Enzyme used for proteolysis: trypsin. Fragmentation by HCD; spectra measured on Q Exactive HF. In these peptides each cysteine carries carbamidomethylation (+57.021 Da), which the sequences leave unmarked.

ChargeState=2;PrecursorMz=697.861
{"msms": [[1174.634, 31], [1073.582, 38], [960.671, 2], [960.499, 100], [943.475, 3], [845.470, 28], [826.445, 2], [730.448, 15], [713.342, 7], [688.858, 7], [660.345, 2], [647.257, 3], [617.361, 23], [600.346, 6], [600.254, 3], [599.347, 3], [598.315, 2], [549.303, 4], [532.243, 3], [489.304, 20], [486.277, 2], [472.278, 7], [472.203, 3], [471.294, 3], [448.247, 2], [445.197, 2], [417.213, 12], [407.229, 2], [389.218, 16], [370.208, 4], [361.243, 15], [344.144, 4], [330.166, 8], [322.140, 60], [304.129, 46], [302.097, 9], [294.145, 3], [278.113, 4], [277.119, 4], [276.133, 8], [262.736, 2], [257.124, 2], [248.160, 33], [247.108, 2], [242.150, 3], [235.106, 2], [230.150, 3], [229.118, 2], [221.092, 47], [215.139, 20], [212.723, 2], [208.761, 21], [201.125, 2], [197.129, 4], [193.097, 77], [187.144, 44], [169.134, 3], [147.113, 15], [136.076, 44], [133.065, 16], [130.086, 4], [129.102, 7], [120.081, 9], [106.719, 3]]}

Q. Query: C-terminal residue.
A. It is lysine (K).

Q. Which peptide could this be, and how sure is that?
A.
* GYTLDDLQQITK (high, 99%)

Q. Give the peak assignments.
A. 129.10: y1-H2O, 130.09: y1-NH3, 136.08: imm Y, 147.11: y1, 187.14: int(TL-CO), 193.10: a2, 197.13: int(TL-H2O), 201.13: int(LD-CO), 215.14: int(TL), 221.09: b2, 229.12: int(LD), 230.15: y2-H2O, 242.15: int(LQ), 248.16: y2, 257.12: int(QQ), 294.15: a3, 304.13: b3-H2O, 322.14: b3, 330.17: int(TLD), 344.14: int(LDD), 361.24: y3, 370.21: int(LQQ), 417.21: b4-H2O, 471.29: y4-H2O, 472.20: int(DDLQ), 472.28: y4-NH3, 489.30: y4, 532.24: b5-H2O, 599.35: y5-H2O, 617.36: y5, 660.35: y11-H2O++, 688.86: precursor-H2O++, 730.45: y6, 845.47: y7, 943.48: y8-NH3, 960.50: y8, 1073.58: y9, 1174.63: y10

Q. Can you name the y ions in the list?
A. y1, y2, y3, y4, y5, y6, y7, y8, y9 and y10.

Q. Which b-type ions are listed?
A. b2 and b3.